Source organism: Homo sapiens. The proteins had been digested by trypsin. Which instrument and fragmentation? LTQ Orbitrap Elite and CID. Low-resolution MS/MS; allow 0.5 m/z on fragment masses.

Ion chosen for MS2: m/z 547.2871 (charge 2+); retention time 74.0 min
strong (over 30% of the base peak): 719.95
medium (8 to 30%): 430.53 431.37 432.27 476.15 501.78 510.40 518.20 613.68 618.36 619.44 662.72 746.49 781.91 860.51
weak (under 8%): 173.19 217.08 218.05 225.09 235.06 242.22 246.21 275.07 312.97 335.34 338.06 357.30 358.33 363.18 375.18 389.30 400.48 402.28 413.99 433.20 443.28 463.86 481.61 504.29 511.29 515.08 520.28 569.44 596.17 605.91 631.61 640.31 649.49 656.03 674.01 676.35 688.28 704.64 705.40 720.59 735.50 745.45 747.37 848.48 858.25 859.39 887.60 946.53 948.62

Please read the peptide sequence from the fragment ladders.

For the precursor at m/z 547.2871 in charge state 2+, the neutral mass is 1092.560 Da.

Take water plus a proton (19.018) as the start and read the y series from the C-terminus:
y2 246.21: +227.19 = a gap that may be A + R, or K/Q + V, or L/I + N (this step gives no order)
y3 375.18: +128.97 = E
y4 432.27: +57.09 = G
y5 618.36: +186.09 = W
y6 746.49: +128.13 = K/Q
y7 859.39: +112.90 = L/I
y8 946.53: +87.14 = S
The whole peptide (MH+) lies 147.04 above the last y ion, matching F

b ladder, read from the N-terminal end, beginning with a proton (1.007):
b2 235.06: +234.05 = a gap that may be A + Y, or F + S, or H + P, or M(+15.99) + S (this step gives no order)
b4 476.15: +241.09 = a gap that may be K/Q + L/I (this step gives no order)
b 848.48: +372.33 = perhaps W + W
From the final b ion to the whole peptide (MH+ minus water): 227.08 = a gap that may be A + R, or K/Q + V, or L/I + N (this step gives no order)

That gives FSL(K/Q)WGE(227.19 Da); these steps do not settle the rest. Read L as L or I.

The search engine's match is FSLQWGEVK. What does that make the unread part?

227.19 Da is VK, whose residues add up to 227.163.
Whole peptide: calculated 1092.560 Da, measured 1092.560.

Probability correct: 0.99
Matched peaks: 246.21 -> y2, 375.18 -> y3, 432.27 -> y4, 618.36 -> y5, 746.49 -> y6, 859.39 -> y7, 430.53 -> y7²⁺, 946.53 -> y8, 235.06 -> b2, 476.15 -> b4, 848.48 -> b7, 357.30 -> y3-H2O, 217.08 -> b2-H2O, 433.20 -> y4 iso1, 619.44 -> y5 iso1, 747.37 -> y6 iso1